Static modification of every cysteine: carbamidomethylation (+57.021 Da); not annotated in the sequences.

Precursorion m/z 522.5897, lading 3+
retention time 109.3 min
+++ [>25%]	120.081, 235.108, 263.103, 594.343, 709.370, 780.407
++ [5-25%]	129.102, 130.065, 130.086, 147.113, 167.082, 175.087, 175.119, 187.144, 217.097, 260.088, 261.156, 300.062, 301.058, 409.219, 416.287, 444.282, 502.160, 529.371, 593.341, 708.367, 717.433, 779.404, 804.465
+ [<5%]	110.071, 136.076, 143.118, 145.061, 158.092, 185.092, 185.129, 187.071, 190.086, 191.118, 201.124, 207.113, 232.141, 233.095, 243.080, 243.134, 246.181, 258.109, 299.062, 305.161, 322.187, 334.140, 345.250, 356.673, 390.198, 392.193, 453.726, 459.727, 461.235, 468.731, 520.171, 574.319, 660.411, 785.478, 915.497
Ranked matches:
* EMSGDLESGMLAVVK (confidence 0.90)
Modified residues: none
Calculated mass: 1564.7477 Da
Intensity explained: 14%
Cleavages seen: 9 of 14
Protein: Annexin (anxa11a, A0A8C4GN54)
Residues: 478-492
Organism: Dicentrarchus labrax
Order not fixed by the main ion series: E1-D5, L6-E7
Peak labels:
* 147.113 = y_1
* 246.181 = y_2
* 345.250 = y_3
* 416.287 = y_4
* 529.371 = y_5
* 660.411 = y_6
* 717.433 = y_7
* 804.465 = y_8
* 520.171 = b_5
* 129.102 = y_1-H2O
* 130.086 = y_1-NH3
* 915.497 = y_9-H2O
* 243.080 = b_2-H2O
* 502.160 = b_5-H2O
* 233.095 = a_2
Another precursor seems to contribute: DFADALSFR [z=2] - y_1 175.119, b_2 263.103, y_2 322.187, b_3 334.140, y_3 409.219, y_5 593.341, y_6 708.367, y_7 779.404

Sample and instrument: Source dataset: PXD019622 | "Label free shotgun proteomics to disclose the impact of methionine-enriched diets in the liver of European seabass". Sample from Dicentrarchus labrax. European seabass juveniles were fed plant-based diets with four dietary methionine levels (0.77%, 1%, 1.36% and 1.66% w/w; 1% is the reference diet) for 85 days in triplicate tanks. Liver proteomes of three fish per tank (nine per diet) were compared by label-free shotgun proteomics to assess the hepatic response to methionine supplementation. Sample conditions: material: liver; time: 85 days of feeding. Proteins were proteolysed with trypsin. Spectrometer: Q Exactive.